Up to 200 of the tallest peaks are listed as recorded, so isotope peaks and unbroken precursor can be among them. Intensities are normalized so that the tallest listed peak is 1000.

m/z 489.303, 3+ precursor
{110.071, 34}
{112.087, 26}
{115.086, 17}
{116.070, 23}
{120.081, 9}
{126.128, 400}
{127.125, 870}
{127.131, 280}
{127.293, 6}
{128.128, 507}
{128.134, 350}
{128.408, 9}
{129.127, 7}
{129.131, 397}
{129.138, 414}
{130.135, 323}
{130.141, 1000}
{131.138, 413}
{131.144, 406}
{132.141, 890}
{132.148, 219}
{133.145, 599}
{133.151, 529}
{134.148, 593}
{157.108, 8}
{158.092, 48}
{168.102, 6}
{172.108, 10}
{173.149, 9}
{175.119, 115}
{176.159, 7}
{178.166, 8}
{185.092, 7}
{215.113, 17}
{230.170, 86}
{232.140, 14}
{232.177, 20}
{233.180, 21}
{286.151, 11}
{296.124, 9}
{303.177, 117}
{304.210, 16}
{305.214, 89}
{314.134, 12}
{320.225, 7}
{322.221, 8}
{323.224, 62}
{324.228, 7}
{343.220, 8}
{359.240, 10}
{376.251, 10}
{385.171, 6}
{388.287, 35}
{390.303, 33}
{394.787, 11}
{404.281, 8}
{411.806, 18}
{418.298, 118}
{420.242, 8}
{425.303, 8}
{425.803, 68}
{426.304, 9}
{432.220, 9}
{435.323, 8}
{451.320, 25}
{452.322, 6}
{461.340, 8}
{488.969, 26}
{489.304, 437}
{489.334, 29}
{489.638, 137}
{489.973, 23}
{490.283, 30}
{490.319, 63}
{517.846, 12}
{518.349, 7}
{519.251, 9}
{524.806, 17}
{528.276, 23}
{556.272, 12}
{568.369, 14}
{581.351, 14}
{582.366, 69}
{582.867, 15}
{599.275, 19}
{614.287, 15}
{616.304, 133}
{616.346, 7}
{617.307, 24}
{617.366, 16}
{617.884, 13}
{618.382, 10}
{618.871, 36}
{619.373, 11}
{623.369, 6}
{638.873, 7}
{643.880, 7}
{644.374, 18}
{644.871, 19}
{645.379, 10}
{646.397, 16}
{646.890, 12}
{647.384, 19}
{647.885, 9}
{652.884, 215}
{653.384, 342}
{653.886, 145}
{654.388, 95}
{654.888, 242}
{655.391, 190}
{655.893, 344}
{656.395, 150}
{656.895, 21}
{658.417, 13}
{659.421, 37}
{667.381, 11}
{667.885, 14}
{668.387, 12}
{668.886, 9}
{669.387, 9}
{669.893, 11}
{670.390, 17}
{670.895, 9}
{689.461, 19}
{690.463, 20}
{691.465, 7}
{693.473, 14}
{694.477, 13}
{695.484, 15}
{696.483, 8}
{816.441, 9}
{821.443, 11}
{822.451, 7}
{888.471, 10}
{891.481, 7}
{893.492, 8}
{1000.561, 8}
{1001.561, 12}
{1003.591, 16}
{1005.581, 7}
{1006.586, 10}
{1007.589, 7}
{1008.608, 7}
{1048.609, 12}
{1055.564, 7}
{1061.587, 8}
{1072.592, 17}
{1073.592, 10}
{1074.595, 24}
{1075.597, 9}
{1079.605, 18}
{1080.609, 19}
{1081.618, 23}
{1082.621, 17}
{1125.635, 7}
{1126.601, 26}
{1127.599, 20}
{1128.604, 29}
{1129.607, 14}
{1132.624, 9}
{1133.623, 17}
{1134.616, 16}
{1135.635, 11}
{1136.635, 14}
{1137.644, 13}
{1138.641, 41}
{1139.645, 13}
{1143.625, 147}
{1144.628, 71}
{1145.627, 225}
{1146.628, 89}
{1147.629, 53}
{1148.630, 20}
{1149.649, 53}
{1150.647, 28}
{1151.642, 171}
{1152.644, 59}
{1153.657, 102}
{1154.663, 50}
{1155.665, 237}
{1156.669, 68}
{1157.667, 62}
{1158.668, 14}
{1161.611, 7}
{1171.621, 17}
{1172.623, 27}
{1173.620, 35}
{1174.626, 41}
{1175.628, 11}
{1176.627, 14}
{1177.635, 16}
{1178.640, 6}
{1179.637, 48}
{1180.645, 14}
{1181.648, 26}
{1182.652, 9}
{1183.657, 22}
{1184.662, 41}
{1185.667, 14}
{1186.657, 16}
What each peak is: 175.119 y1+, 232.140 y2+, 303.177 y3+, 432.220 y4+, 519.251 y5+, 616.304 y6+, 1048.609 y7+, 524.806 y7++, 418.298 b1+, 425.803 b2++, 517.846 b4++, 582.366 b5++, 617.884 b6++, 646.397 b7++, 157.108 y1-H2O+, 158.092 y1-NH3+, 215.113 y2-NH3+, 286.151 y3-NH3+, 599.275 y6-NH3+, 390.303 a1+, 489.304 parent+++, 112.087 R-NH3 immonium, 305.214 tag ion, 126.128 reporter ion, 127.125 reporter ion, 127.131 reporter ion, 128.128 reporter ion, 128.134 reporter ion, 129.127 reporter ion, 129.131 reporter ion, 129.138 reporter ion, 130.135 reporter ion, 130.141 reporter ion, 131.138 reporter ion, 131.144 reporter ion, 132.141 reporter ion, 132.148 reporter ion, 133.145 reporter ion, 133.151 reporter ion, 134.148 reporter ion, 426.304 b2++ 13C, 489.638 parent+++ 13C, 489.973 parent+++ 13C2, 518.349 b4++ 13C, 582.867 b5++ 13C, 617.307 y6+ 13C, 618.382 b6++ 13C
Peptide: [TMTpro]-LK[TMTpro]PSEAGR [99%]
Theoretical neutral mass: 1464.8910 Da | Bond coverage: 7 of 7 | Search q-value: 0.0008 | Protein: Macrophage colony-stimulating factor 1 receptor (CSF1R, P07333) | Residues: 371-378 | Measured neutral mass: 1464.887 Da

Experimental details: Sample from Homo sapiens. The protein sample was treated with trypsin for digestion. The instrument in this experiment was Orbitrap Exploris 480; ions were fragmented by HCD.